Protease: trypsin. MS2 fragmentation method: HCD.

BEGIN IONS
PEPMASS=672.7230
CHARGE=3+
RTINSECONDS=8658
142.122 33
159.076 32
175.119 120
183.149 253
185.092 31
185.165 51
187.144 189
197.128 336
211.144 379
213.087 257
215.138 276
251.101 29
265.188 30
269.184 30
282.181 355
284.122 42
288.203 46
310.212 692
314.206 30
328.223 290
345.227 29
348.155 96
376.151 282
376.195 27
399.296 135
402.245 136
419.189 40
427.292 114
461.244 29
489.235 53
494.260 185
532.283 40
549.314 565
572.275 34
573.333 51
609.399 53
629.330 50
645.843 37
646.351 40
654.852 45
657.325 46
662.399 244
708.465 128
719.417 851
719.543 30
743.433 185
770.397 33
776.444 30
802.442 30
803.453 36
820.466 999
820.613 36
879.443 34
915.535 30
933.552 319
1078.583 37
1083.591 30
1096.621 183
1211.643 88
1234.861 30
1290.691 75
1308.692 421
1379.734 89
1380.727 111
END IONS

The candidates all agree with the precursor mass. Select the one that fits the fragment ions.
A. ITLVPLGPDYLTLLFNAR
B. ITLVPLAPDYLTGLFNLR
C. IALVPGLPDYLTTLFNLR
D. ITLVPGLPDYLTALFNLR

Answer: B, ITLVPLAPDYLTGLFNLR. Matched b and y ions: 5 for A, 17 for B, 5 for C and 8 for D.

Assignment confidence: 99%
Peak identities: 175.119 [y1], 288.203 [y2], 402.245 [y3], 549.314 [y4], 662.399 [y5], 719.417 [y6], 820.466 [y7], 933.552 [y8], 1096.621 [y9], 1211.643 [y10], 1308.692 [y11], 654.852 [y11++], 1379.734 [y12], 215.138 [b2], 328.223 [b3], 427.292 [b4], 708.465 [b7], 532.283 [y4-NH3], 915.535 [y8-H2O], 1290.691 [y11-H2O], 645.843 [y11-H2O++], 197.128 [b2-H2O], 310.212 [b3-H2O], 187.144 [a2], 399.296 [a4], 159.076 [int TG], 183.149 [int PL-CO], 185.092 [int PD-CO], 211.144 [int PL], 213.087 [int PD], 282.181 [int PLA], 284.122 [int APD], 314.206 [int TLV], 376.151 [int PDY], 489.235 [int PDYL], 494.260 [int PLAPD], 657.325 [int PLAPDY], 646.351 [y11-H2O++ M+1], 1380.727 [y12 M+1]